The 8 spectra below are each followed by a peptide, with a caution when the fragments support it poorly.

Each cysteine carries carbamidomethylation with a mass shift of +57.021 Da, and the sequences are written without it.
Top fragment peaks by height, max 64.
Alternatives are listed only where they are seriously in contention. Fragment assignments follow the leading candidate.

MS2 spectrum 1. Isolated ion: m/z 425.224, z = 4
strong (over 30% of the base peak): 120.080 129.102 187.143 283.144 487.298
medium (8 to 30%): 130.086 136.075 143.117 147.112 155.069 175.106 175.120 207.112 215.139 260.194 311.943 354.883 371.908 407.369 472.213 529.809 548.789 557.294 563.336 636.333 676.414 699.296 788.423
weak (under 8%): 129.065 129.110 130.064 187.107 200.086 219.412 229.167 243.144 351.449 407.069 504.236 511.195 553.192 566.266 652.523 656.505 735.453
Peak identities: 175.120 (y1); 563.336 (y4); 676.414 (y5); 557.294 (y9++); 243.144 (b2); 472.213 (b4); 548.789 (y9-NH3++); 120.080 (imm. F)
Possible identities:
#1 NKNDLGQDHIQFLR (confidence 90%)
Modifications: none; Cleavages seen: 6 of 13; Stretches of unproven order: N1-K2, N3-D4, G6-H9, Q11-L13

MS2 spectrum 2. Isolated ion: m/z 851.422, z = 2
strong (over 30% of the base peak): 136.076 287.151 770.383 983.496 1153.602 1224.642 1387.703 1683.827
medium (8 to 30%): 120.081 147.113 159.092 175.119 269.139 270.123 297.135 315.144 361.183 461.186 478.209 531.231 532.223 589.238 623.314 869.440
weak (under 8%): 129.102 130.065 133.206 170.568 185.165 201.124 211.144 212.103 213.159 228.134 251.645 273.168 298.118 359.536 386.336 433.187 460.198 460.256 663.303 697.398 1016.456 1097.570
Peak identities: 175.119 (y1); 361.183 (y3); 460.256 (y4); 623.314 (y5); 770.383 (y6); 983.496 (y8); 1153.602 (y10); 1224.642 (y11); 1387.703 (y12); 315.144 (b2); 478.209 (b3); 297.135 (b2-H2O); 298.118 (b2-NH3); 460.198 (b3-H2O); 461.186 (b3-NH3); 531.231 (b4-H2O); 532.223 (b4-NH3); 589.238 (b5-NH3); 287.151 (a2); 228.134 (internal LN); 120.081 (imm. F); 136.076 (imm. Y); 159.092 (imm. W)
Possible identities:
#1 QWYAGLNVFYVGER (confidence 99%)
Modifications: none; Cleavages seen: 9 of 13; Stretches of unproven order: Q1-W2, G5-L6, N7-V8, G12-E13

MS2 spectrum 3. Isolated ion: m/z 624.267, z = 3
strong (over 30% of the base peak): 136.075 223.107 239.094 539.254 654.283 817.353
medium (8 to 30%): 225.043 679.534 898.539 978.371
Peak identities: 539.254 (y4); 654.283 (y5); 817.353 (y6); 223.107 (a2); 136.075 (imm. Y)
Possible identities:
#1 SYSTQGQNSTYDYSNR (confidence 60%)

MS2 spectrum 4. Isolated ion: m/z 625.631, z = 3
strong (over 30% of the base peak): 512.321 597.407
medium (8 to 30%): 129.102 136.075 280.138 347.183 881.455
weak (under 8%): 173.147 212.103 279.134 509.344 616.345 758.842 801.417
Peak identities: 616.345 (y6); 801.417 (y8); 881.455 (y9-NH3); 136.075 (imm. Y)
Possible identities:
#1 WQDQYGAGAPNASGVPTR (confidence 60%)

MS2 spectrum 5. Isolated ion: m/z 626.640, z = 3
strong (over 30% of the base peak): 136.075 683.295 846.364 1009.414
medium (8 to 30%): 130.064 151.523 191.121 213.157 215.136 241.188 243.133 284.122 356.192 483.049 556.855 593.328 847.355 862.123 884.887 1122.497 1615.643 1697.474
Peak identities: 683.295 (y6); 846.364 (y7); 1009.414 (y8); 1122.497 (y9); 136.075 (imm. Y)
Possible identities:
#1 VDKNWLLYYDNYGSK (confidence 90%)
Modifications: none; Cleavages seen: 4 of 14; Stretches of unproven order: V1-L6, D10-K15

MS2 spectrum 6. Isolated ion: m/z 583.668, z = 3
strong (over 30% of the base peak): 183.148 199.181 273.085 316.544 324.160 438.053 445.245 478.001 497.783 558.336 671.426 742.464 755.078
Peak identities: 445.245 (y4); 558.336 (y5); 671.426 (y6); 742.464 (y7)
Possible identities:
#1 EPIDTQIPLAILVNGR (confidence 90%)
Modifications: none; Cleavages seen: 4 of 15; Stretches of unproven order: E1-L9, V13-R16

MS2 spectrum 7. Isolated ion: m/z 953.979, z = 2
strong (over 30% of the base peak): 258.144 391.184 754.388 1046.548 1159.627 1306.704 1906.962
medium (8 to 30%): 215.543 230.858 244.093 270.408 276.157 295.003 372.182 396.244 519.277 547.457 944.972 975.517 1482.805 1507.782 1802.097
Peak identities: 276.157 (y2); 391.184 (y3); 519.277 (y4); 975.517 (y8); 1046.548 (y9); 1159.627 (y10); 1306.704 (y11); 1507.782 (y13); 754.388 (y13++); 258.144 (y2-H2O); 944.972 (p-H2O++); 1906.962 (p); 244.093 (internal NE)
Possible identities:
#1 GVNESNFLAQQSLKDEK (confidence 99%)
Modifications: none; Cleavages seen: 8 of 16; Stretches of unproven order: G1-E4, S5-N6, Q10-L13, E16-K17

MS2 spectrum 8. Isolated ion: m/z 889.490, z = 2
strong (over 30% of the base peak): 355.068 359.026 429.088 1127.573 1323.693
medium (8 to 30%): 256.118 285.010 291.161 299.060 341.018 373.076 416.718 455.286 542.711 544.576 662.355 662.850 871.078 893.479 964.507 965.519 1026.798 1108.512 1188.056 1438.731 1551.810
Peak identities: 893.479 (y8); 964.507 (y9); 1127.573 (y10); 1323.693 (y12); 662.355 (y12++); 1438.731 (y13); 1551.810 (y14); 455.286 (b4)
Possible identities:
#1 LILDPVYAVQYEAGVK (confidence 90%)
Modifications: none; Cleavages seen: 6 of 15; Stretches of unproven order: P5-V6, V9-K16

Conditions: Organism of origin: Flavobacterium johnsoniae. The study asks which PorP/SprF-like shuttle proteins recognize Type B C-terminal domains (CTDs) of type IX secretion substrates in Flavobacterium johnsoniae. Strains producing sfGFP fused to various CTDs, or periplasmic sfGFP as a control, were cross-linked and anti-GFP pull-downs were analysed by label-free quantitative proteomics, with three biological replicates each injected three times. Digest: trypsin. The spectra were recorded on Q Exactive Plus. The peak lists were processed by MaxQuant, which moves fragments of known charge to their 1+ m/z.